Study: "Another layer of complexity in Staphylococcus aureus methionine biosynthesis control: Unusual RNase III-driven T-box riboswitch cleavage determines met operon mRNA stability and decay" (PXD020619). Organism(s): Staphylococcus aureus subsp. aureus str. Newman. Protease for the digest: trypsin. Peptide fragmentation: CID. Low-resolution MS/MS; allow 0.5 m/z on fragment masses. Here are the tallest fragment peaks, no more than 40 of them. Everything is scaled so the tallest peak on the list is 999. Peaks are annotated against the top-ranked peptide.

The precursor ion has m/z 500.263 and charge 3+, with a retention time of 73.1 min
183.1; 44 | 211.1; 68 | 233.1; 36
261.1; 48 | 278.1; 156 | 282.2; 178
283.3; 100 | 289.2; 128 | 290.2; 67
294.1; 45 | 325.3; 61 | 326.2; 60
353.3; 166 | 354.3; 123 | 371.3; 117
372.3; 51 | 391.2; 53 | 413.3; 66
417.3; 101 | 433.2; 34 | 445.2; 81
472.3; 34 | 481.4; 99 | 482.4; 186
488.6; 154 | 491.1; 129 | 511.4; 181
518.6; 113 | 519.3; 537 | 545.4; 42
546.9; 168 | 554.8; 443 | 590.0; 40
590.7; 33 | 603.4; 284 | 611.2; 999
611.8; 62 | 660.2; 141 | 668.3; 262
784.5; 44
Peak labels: 413.3 (y6++), 519.3 (y8++ +PD), 554.8 (y9++ +A), 611.2 (y10++ +L), 668.3 (y11++ +N), 278.1 (b2 +YN), 391.2 (b3 +L), 261.1 (b2-NH3), 445.2 (b4-NH3)
Best hit: YNLAPDELEK(+8.01)YK(+8.01) - 0.90
Modifications: a heavy SILAC label on K10 and a heavy SILAC label on K12 | Calculated monoisotopic mass: 1497.7686 Da | Matched intensity: 46% | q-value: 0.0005 | Organism: Staphylococcus aureus | Neutral mass: 1497.767 Da | Residues the ladder does not order: P5-D6, E7-K12